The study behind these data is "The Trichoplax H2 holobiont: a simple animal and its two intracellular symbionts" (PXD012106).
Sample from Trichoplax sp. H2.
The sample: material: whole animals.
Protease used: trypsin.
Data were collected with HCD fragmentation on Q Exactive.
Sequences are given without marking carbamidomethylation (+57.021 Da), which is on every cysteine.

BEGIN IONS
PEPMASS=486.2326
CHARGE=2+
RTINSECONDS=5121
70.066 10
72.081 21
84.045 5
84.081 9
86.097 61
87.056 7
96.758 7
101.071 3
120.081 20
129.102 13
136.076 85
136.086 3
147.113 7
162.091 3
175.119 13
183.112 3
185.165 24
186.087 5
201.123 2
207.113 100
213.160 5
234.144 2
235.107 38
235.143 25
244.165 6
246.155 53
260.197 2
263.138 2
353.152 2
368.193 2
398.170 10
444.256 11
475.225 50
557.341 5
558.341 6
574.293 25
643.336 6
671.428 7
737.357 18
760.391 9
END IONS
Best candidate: SFYVGGDAR
Reliability: confident, 99%
PTMs: none | Chemical formula: C43H62N12O14 | Calculated monoisotopic mass: 970.4508 Da | Intensity explained: 67% | Bond coverage: 5 of 8 | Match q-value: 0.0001 | Protein: Peptidase M16 N-terminal domain-containing protein (TRIADDRAFT_53663, B3RPU3) | Protein positions: 355-363 | Observed mass: 970.451 Da | Order taken from the database: S1-F2, G5-D7
Fragment assignments: 207.11 -> a2; 136.08 -> Imm-Y; 246.16 -> y2; 475.23 -> y5; 235.11 -> b2; 574.29 -> y6; 235.14 -> int. YV-28; 72.08 -> Imm-V; 120.08 -> Imm-F; 737.36 -> y7; 175.12 -> y1; 398.17 -> b3; 263.14 -> int. YV